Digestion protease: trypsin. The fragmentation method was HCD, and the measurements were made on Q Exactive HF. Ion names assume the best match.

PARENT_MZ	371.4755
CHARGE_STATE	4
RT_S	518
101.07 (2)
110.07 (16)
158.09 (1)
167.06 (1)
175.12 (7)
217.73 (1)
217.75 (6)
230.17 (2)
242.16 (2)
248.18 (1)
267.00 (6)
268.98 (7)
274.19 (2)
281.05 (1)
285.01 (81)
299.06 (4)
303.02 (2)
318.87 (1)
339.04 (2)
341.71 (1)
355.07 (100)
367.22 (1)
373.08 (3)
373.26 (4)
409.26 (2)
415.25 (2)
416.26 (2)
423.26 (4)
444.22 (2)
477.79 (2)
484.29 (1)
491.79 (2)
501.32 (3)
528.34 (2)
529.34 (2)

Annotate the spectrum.
175.12 → y1
274.19 → y2
373.26 → y3
501.32 → y4
423.26 → b3^2+
491.79 → b4^2+
158.09 → y1-NH3
484.29 → y4-NH3
367.22 → precursor-NH3^4+
101.07 → Imm-Q
110.07 → Imm-H
230.17 → tag ion

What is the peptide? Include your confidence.
(+229.16)-EK(+229.16)EHQVVR
How sure: 99%
Also possible: none found

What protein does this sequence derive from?
Pinin (Pnn, D3ZAY8), residues 292 to 299.

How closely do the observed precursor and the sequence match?
The error is +0.6 ppm, given a calculated m/z of 371.4753.

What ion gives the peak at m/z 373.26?
m/z 373.26 represents y3, namely the last 3 residues (VVR), charge 1+.

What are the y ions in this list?
y1, y2, y3 and y4.